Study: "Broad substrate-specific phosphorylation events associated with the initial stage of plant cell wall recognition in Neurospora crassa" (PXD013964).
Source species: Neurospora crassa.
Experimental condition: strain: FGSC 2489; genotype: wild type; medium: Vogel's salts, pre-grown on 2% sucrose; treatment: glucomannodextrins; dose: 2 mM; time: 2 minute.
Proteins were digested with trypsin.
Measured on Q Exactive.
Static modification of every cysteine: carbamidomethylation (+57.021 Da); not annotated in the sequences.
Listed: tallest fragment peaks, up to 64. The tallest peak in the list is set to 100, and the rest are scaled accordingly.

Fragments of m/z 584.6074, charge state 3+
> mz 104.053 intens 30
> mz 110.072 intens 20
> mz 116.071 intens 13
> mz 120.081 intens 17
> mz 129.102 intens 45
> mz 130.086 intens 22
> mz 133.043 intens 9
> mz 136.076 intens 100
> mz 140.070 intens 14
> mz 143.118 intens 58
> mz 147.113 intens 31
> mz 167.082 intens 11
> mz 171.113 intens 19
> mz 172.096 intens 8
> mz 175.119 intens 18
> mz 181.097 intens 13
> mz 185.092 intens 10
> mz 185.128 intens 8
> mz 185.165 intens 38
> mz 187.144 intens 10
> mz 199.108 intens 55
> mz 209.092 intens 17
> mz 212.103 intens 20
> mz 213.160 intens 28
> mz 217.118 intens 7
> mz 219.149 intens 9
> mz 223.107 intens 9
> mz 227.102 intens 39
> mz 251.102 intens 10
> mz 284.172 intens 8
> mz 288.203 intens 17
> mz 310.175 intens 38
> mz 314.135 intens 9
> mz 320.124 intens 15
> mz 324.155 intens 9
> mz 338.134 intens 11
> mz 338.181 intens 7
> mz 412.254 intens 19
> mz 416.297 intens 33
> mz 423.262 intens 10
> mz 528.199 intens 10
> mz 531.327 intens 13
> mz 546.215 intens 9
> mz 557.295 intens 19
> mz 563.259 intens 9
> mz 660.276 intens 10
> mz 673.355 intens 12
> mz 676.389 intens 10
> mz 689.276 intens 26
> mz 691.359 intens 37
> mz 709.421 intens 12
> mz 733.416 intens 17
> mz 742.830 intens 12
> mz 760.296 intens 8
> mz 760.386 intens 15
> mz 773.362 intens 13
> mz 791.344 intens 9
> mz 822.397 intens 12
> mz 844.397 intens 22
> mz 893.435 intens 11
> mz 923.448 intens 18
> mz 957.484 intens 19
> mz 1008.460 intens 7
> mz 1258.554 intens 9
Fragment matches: 147.113 = y1 +K, 416.297 = y3 +LR, 531.327 = y4 +D, 691.359 = y5 +C, 822.397 = y6 +M, 893.435 = y7 +A, 1008.460 = y8 +D, 1258.554 = y10 +SY, 742.830 = y12^2+ +PE, 171.113 = b2 +AV, 129.102 = y1-H2O, 130.086 = y1-NH3, 143.118 = a2, 314.135 = internal PES, 324.155 = internal PPE, 689.276 = internal PPESYD, 104.053 = M immonium, 133.043 = C(cam) immonium, 136.076 = Y immonium
Sequence: AVPPESYDAMCDLRK, 99%
PTMs: only the fixed ones
Calculated mass: 1750.8018 Da
Error: -0.8 ppm
Explained intensity: 41%
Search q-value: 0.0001
Protein's organism: Neurospora crassa
Observed mass: 1750.800 Da